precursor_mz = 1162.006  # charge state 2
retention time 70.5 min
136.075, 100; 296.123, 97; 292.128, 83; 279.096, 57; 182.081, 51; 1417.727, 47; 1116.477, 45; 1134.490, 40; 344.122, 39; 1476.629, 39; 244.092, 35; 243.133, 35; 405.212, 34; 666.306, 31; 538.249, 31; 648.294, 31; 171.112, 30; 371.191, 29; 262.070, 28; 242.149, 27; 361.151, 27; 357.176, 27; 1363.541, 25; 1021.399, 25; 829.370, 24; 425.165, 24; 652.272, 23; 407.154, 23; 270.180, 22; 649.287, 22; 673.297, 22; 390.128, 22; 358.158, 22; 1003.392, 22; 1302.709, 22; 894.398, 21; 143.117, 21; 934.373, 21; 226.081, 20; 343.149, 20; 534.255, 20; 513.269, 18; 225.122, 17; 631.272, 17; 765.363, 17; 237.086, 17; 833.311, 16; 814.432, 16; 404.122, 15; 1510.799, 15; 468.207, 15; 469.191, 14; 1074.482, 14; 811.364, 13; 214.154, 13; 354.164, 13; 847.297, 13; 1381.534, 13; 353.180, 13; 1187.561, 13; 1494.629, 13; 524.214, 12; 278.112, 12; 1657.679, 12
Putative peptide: GIVDQC(+57.02)C(+57.02)TSIC(+57.02)SLYQLENY
Probability: 0.99
Not ruled out: none
Mods: carbamidomethylation on C6, carbamidomethylation on C7 and carbamidomethylation on C11 | Calculated monoisotopic mass: 2321.9967 Da | Share of listed intensity explained: 73% | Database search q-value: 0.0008 | Neutral mass: 2321.997 Da | Order not fixed by the main ion series: G1-I2, D4-Q5, C7-T8, C11-L13
Explained peaks: 182.081 y1, 296.123 y2, 425.165 y3, 538.249 y4, 666.306 y5, 829.370 y6, 171.112 b2, 270.180 b3, 513.269 b5, 673.297 b6, 934.373 b8, 1021.399 b9, 1134.490 b10, 1494.629 b13, 278.112 y2-H2O, 279.096 y2-NH3, 407.154 y3-H2O, 648.294 y5-H2O, 649.287 y5-NH3, 811.364 y6-H2O, 1003.392 b9-H2O, 1116.477 b10-H2O, 1363.541 b12-H2O, 1476.629 b13-H2O, 143.117 a2, 214.154 internal QL-CO, 225.122 internal LE-H2O, 242.149 internal QL, 243.133 internal LE, 244.092 internal DQ, 292.128 internal YQ, 353.180 internal QLE-H2O, 357.176 internal LEN, 361.151 internal SIC(+57.02), 371.191 internal QLE, 404.122 internal DQC(+57.02), 405.212 internal LYQ, 524.214 internal C(+57.02)SLY, 534.255 internal YQLE, 136.075 imm. Y

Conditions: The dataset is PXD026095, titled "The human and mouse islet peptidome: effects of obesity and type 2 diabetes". Species in the dataset: Homo sapiens and Mus musculus. Protease treatment was omitted before the peptides were measured. Acquisition was done on Q Exactive.